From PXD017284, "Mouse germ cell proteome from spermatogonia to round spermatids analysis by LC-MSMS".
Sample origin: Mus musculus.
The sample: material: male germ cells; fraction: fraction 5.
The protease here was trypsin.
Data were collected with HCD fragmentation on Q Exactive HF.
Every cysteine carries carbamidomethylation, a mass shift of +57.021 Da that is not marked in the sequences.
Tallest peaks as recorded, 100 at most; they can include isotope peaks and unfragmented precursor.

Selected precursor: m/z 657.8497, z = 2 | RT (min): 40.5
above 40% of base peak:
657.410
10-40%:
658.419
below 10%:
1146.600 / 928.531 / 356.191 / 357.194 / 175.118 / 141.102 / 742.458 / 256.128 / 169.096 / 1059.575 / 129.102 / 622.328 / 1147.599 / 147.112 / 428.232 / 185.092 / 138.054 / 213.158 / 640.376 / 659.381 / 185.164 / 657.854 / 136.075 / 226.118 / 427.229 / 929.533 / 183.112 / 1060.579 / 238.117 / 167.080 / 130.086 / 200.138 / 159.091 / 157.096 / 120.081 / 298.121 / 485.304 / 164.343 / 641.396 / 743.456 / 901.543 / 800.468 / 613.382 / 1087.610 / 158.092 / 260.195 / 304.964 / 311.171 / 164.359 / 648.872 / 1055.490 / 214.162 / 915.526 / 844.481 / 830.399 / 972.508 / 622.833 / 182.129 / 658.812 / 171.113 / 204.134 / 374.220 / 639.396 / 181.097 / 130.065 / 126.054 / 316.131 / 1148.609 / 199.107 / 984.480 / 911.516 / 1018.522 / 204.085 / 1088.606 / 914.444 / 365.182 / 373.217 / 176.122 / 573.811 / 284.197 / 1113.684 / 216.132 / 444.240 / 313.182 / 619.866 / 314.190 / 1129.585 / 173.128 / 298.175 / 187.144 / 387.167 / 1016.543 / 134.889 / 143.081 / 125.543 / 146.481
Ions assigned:
mz,ion
1146.600,y9+
928.531,y7+
141.102,a2+
742.458,y6+
256.128,b3+
169.096,b2+
1059.575,y8+
129.102,y1-H2O+
622.328,y10++
1147.599,y9+ isotope
147.112,y1+
185.092,internal PS
657.854,prec++
226.118,internal PQ
929.533,y7+ isotope
1060.579,y8+ isotope
238.117,b3-H2O+
167.080,internal PS-H2O
130.086,y1-NH3+
159.091,immonium W
157.096,internal PS-CO
298.121,internal PSM-H2O
485.304,y4+
641.396,y5+
743.456,y6+ isotope
260.195,y2+
1055.490,b9+
830.399,b7+
622.833,y10++ isotope
316.131,internal PSM
1148.609,y9+ 2nd isotope
911.516,y7-NH3+
573.811,y9++
1129.585,y9-NH3+
387.167,b4+
Sequences that fit:
  APSMWTRPQIK (high, 99%)
Modifications: none | Chemical formula: C59H95N17O15S | Monoisotopic mass: 1313.6914 Da | Error: -5.0 ppm | Explained intensity: 30% | Bond coverage: 9 of 10 | Neutral mass: 1313.685 Da | Order taken from the database: P8-Q9